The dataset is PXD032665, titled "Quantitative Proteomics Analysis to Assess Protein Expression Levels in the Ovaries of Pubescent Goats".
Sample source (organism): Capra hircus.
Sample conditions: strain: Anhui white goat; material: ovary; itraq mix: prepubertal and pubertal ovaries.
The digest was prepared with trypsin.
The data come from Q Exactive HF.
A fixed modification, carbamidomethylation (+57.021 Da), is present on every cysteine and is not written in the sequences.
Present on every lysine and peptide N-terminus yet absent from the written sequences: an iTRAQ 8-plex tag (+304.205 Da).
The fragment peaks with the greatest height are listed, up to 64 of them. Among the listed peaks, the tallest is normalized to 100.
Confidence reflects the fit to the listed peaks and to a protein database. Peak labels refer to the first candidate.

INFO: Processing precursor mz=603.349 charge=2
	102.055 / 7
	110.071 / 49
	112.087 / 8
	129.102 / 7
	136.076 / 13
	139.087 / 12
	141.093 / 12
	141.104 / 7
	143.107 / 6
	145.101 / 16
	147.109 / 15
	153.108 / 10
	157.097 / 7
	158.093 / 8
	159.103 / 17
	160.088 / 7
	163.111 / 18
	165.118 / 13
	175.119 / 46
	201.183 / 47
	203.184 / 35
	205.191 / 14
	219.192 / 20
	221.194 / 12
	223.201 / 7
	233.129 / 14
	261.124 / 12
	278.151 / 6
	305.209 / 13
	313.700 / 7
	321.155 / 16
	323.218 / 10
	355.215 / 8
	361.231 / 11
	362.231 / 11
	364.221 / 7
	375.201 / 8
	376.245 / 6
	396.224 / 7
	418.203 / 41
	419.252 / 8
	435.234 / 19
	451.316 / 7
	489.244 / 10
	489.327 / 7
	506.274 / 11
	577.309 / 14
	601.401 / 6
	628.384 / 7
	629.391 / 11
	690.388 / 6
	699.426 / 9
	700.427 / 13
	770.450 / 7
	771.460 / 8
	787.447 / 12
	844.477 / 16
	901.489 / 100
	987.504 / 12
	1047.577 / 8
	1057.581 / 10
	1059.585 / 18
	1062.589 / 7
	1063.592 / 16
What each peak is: [(175.119, "y1"), (418.203, "y3-NH3"), (435.234, "y3"), (844.477, "y8"), (321.155, "y2-NH3"), (577.309, "y5"), (136.076, "immonium Y"), (700.427, "b5"), (787.447, "y7"), (629.391, "b4"), (362.231, "b1"), (506.274, "y4"), (489.244, "y4-NH3"), (771.460, "b6"), (112.087, "immonium R-NH3"), (419.252, "b2"), (158.093, "y1-NH3"), (690.388, "y6"), (601.401, "a4")]
Shortlist:
- GGPLAAPYR (99%)
PTMs: only the fixed ones
Formula: C48[13C]7H88N15[15N]O14
Calculated mass: 1204.6871 Da
Share of listed intensity explained: 30%
Stretches of unproven order: P7-Y8